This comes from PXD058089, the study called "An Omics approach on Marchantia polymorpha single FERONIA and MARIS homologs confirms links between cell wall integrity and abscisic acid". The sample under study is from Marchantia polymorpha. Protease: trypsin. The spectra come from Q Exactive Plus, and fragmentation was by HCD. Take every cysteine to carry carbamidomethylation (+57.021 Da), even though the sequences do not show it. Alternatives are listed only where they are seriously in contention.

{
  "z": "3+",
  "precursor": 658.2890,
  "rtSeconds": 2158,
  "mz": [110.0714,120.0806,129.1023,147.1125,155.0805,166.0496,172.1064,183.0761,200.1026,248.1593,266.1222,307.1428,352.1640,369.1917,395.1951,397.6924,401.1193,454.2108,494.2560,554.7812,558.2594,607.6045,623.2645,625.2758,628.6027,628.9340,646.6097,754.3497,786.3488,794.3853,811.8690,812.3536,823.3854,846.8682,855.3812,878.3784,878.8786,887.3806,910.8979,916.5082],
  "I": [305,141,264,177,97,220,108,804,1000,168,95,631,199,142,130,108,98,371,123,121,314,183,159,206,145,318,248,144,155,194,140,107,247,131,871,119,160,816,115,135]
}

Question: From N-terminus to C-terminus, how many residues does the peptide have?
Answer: It has 16 residues.

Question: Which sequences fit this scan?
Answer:
- AQSDNM[Oxidation]SDKWHVYM[Oxidation]TK (confidence 99%)

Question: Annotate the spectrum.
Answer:
  147.1125 y1
  248.1593 y2
  395.1951 y3
  558.2594 y4
  794.3853 y6
  397.6924 y6 2+
  554.7812 y8 2+
  786.3488 y12 2+
  887.3806 y14 2+
  200.1026 b2
  129.1023 y1-H2O
  494.2560 y4-CH4SO
  754.3497 y12-CH4SO 2+
  855.3812 y14-CH4SO 2+
  878.3784 y14-H2O 2+
  183.0761 b2-NH3
  172.1064 a2
  110.0714 imm. H
  878.8786 y14-H2O 2+ 13C

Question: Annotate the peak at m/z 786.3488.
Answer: m/z 786.3488 corresponds to y12 2+, i.e. the last 12 residues (NMSDKWHVYMTK), charge 2+.

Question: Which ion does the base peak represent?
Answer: The peak at m/z 200.1026 is b2: the first 2 residues (AQ), charge 1+.